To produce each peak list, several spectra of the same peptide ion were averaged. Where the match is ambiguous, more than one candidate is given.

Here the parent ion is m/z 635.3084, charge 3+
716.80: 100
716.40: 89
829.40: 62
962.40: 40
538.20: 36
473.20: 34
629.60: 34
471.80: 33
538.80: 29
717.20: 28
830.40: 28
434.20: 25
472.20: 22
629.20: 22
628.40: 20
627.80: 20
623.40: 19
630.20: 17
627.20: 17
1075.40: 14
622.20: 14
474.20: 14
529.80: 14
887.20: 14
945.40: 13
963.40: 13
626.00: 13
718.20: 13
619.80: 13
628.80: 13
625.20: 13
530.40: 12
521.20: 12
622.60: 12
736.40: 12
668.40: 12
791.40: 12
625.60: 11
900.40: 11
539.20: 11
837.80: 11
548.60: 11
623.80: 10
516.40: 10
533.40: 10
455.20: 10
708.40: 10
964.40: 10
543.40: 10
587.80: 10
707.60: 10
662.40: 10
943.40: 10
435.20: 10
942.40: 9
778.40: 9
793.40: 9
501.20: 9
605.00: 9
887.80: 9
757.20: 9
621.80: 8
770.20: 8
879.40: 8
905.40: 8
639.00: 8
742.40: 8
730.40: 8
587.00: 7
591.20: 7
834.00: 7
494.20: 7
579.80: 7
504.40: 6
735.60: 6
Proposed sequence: TEEIPC[Carbamidomethyl]VIGNEEVWTK - 99%
Modified residues: carbamidomethylation on C6; Protein match: Delta-1-pyrroline-5-carboxylate dehydrogenase, mitochondrial (aldh4a1, Q7SY23); Protein positions: 54-69; Organism: Danio rerio; Stretches of unproven order: T1-I4, P5-C6, W14-T15
Explained peaks: y12 2+ at 716.80; y8 at 962.40; y9 2+ at 538.20; b4 at 473.20; p-H2O 3+ at 629.60; b8 2+ at 471.80; y3 at 434.20; b4 iso1 at 474.20; y8 iso1 at 963.40; y6 at 791.40; y4 at 533.40; b4-H2O at 455.20; y10 2+ at 587.80; y5 at 662.40; y3 iso1 at 435.20; b8 at 942.40; b11 2+ at 621.80; b15 2+ at 879.40; y7 at 905.40; b6 at 730.40

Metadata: The material is from Danio rerio. Tandem mass spectra were obtained by CID. MS2 resolution: low (0.5 m/z tolerance).